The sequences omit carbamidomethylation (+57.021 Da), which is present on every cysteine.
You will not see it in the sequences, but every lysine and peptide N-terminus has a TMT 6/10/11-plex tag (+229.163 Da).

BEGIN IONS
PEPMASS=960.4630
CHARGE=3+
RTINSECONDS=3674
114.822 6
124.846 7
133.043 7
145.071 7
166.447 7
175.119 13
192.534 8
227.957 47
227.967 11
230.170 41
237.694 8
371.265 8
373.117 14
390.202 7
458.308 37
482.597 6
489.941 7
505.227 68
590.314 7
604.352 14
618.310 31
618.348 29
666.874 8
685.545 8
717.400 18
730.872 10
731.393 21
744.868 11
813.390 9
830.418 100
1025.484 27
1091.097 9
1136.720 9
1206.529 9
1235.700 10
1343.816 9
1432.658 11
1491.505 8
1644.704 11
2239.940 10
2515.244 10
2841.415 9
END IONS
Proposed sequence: CDIPYKPEPDCTDPCDLAVR
Estimated confidence: 0.99
Alternative assignments: none in contention
Modified residues: only the fixed ones; Error: -1.2 ppm; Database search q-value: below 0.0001; Residues whose order the peaks leave open: P4-K6, P9-D10, C11-D13, P14-D16, L17-V19
Annotation: 133.043 (imm. C(cam)) | 175.119 (y1) | 230.170 (cleaved tag) | 373.117 (internal PDC) | 390.202 (b1) | 458.308 (y4) | 505.227 (b2) | 590.314 (a3) | 618.310 (b3) | 618.348 (b6^2+) | 666.874 (b7^2+) | 731.393 (b8^2+) | 813.390 (y7-NH3) | 830.418 (y7) | 1025.484 (b13^2+) | 1206.529 (y10) | 1644.704 (y14)

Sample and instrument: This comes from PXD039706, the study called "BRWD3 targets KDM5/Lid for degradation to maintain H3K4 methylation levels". The sample was obtained from Drosophila melanogaster. Experimental condition: material: embryos; time: 18-24 h after egg laying; extract: anti-HA immunoprecipitation; mixed conditions: BRWD3-HA IP and Oregon-R control IP, 3 replicates each. The protein sample was treated with trypsin for digestion. Acquired on Orbitrap Fusion with HCD.